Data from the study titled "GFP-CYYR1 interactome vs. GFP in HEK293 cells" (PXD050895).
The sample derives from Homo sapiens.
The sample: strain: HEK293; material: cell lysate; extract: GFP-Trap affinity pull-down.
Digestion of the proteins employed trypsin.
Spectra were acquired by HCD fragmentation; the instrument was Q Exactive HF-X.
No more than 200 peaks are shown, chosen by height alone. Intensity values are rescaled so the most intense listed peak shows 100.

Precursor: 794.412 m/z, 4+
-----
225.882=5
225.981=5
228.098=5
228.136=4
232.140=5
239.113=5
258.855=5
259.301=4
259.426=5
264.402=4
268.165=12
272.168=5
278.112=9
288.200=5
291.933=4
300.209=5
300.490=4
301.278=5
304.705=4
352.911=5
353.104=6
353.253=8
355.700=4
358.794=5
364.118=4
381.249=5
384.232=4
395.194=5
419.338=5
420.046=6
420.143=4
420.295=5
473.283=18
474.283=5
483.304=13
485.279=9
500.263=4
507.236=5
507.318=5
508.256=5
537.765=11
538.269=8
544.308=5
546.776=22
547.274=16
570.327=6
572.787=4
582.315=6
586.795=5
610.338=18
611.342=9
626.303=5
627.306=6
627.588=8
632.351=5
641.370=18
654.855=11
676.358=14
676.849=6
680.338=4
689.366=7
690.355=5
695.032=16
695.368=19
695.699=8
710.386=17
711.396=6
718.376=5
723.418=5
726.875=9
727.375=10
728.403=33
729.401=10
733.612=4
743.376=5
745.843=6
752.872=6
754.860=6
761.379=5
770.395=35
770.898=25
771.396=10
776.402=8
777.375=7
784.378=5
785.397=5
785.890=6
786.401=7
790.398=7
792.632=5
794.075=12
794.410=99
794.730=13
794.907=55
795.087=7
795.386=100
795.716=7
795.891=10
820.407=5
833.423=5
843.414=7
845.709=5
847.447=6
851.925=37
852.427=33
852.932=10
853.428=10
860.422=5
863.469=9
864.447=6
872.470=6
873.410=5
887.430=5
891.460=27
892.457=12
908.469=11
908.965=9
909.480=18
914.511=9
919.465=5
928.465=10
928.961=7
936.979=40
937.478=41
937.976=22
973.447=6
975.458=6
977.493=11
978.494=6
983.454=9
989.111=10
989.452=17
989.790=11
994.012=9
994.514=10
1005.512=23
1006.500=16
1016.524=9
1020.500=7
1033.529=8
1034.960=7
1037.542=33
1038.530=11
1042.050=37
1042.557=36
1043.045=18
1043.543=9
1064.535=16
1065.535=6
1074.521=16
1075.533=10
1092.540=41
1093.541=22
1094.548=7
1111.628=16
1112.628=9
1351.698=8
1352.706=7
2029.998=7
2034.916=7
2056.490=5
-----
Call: RQVVSASYNSPIGLYSTSNIQDALHGQLR
Probability: 99%
Molecular formula: C137H220N42O45
Theoretical neutral mass: 3173.6218 Da
Bonds covered: 20 of 28
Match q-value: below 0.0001
Precursor neutral mass: 3173.619 Da
Matched peaks: 268.165: internal PIG; 278.112: internal YN; 288.200: y2; 355.700: b7-H2O(2+); 381.249: internal PIGL; 384.232: b3; 473.283: y4; 474.283: y4+i; 483.304: b4; 537.765: b10-H2O(2+); 538.269: b10-H2O(2+)+i; 544.308: internal PIGLY; 546.776: b10(2+); 547.274: b10(2+)+i; 570.327: b5; 586.795: b11-NH3(2+); 610.338: y5; 611.342: y5+i; 641.370: b6; 676.358: y12(2+); 680.338: b13(2+); 695.032: y19(3+); 695.368: y19(3+)+i; 695.699: y19(3+)+2i; 710.386: b7-H2O; 718.376: y13-NH3(2+); 723.418: y6; 726.875: y13(2+); 727.375: y13(2+)+i; 728.403: b7; 729.401: b7+i; 761.379: y14-H2O(2+); 770.395: y14(2+); 770.898: y14(2+)+i; 771.396: y14(2+)+2i; 794.410: precursor(4+); 843.414: y15-NH3(2+); 851.925: y15(2+); 852.427: y15(2+)+i; 852.932: y15(2+)+2i; 853.428: y15(2+)+3i; 863.469: a8; 891.460: b8; 892.457: b8+i; 908.469: y16(2+); 908.965: y16(2+)+i; 909.480: y8; 928.465: y17-NH3(2+); 928.961: y17-NH3(2+)+i; 936.979: y17(2+); 937.478: y17(2+)+i; 937.976: y17(2+)+2i; 1005.512: b9; 1020.500: y9-NH3; 1033.529: y19-NH3(2+); 1037.542: y9; 1042.050: y19(2+); 1042.557: y19(2+)+i; 1074.521: b10-H2O; 1075.533: b10-H2O+i; 1092.540: b10; 1093.541: b10+i; 1094.548: b10+2i; 1351.698: y12; 1352.706: y12+i